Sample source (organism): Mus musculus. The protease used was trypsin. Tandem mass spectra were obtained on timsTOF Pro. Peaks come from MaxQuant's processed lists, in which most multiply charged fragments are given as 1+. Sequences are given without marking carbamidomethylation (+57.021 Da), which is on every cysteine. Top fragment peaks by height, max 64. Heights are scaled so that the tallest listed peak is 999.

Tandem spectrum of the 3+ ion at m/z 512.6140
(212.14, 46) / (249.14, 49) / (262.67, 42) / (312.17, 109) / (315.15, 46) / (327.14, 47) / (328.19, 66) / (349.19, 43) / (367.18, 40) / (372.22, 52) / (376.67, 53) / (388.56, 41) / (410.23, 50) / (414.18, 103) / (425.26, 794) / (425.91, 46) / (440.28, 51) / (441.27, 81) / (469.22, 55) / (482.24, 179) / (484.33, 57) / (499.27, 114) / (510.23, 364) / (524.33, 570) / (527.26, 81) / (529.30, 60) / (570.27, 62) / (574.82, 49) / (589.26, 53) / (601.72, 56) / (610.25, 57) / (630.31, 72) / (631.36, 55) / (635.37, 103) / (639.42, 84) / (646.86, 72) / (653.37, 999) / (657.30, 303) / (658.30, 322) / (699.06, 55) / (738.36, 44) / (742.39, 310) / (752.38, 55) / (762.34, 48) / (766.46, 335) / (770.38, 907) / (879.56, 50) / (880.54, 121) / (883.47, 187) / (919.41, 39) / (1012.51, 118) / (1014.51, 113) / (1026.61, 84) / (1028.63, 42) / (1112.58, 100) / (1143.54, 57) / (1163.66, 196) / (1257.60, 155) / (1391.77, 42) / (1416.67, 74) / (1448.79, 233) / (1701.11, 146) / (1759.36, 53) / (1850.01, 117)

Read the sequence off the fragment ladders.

The neutral mass is 1534.820 Da for the 3+ precursor at m/z 512.6140.

y ladder (C-terminus first), start = water + proton (19.018):
y2 312.17: +293.15 = tentatively H + R, order unknown
y3 425.26: +113.09 = L/I
y4 524.33: +99.07 = V
y5 653.37: +129.04 = E
y6 766.46: +113.09 = L/I
y8 1026.61: +260.15 = tentatively F + L/I, order unknown
y9 1163.66: +137.05 = H
y11 1391.77: +228.11 = tentatively D + L/I, or E + V, or M + P, order unknown
y12 1448.79: +57.02 = G
Last y -> MH+ (whole peptide): 87.04 = S

b-ion ladder, read starting at the N-terminus, from a single proton (1.007):
b? 510.23: +509.22 = a gap that this step does not resolve
b? 657.30: +147.07 = F
b? 770.38: +113.08 = L/I
b? 883.47: +113.09 = L/I
b? 1012.51: +129.04 = E

These steps get as far as SG<gap 228.11>HFLLEVL<gap 293.15>, leaving the gaps open. I and L are not distinguished.

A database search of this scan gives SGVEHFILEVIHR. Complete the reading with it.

228.11: VE, 228.111 by calculation
293.15: HR, 293.160 by calculation
Total: 1534.826 Da calculated, 1534.820 Da from the precursor.

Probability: 99%
Explained peaks: 653.37 = y5 | 770.38 = b7 | 425.26 = y3 | 524.33 = y4 | 510.23 = b5 | 766.46 = y6 | 742.39 = a7 | 657.30 = b6 | 1448.79 = y12 | 1163.66 = y9 | 883.47 = b8 | 482.24 = a5 | 1012.51 = b9 | 312.17 = y2 | 414.18 = int(EHF) | 635.37 = y5-H2O | 1026.61 = y8 | 527.26 = int(EHFI) | 646.86 = y10^2 | 752.38 = b7-H2O | 440.28 = y7^2 | 1391.77 = y11 | 262.67 = y4^2